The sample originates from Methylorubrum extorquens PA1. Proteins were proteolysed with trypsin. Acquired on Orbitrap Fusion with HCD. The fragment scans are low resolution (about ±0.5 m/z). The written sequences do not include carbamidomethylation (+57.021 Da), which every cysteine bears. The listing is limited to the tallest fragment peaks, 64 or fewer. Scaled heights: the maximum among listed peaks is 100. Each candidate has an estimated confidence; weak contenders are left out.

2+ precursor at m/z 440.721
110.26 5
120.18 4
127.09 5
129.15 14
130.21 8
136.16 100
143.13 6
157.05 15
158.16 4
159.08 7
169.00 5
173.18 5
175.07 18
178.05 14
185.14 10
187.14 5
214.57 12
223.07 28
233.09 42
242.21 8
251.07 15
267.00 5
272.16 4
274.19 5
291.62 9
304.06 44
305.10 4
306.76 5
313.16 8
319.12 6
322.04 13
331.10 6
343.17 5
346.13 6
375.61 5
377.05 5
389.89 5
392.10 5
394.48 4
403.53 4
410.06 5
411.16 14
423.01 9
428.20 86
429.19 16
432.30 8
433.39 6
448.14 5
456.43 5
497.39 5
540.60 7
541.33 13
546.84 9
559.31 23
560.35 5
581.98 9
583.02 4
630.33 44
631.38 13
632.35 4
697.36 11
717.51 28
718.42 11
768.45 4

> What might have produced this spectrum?
YSAMPVGR - 0.99

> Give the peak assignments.
157.05: y1-H2O
175.07: y1
214.57: y4++
223.07: a2
233.09: b2-H2O
251.07: b2
304.06: b3-H2O
313.16: y3-H2O
322.04: b3
331.10: y3
428.20: y4
429.19: y4 13C
559.31: y5
560.35: y5 13C
630.33: y6
631.38: y6 13C

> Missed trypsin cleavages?
Zero missed sites.

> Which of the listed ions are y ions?
y1, y3, y4, y5 and y6.

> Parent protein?
Squalene synthase HpnC (hpnC, A0AAX3WNG9), residues 127 to 134 (other genes whose proteins hold it: 2).

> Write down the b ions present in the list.
b2 and b3.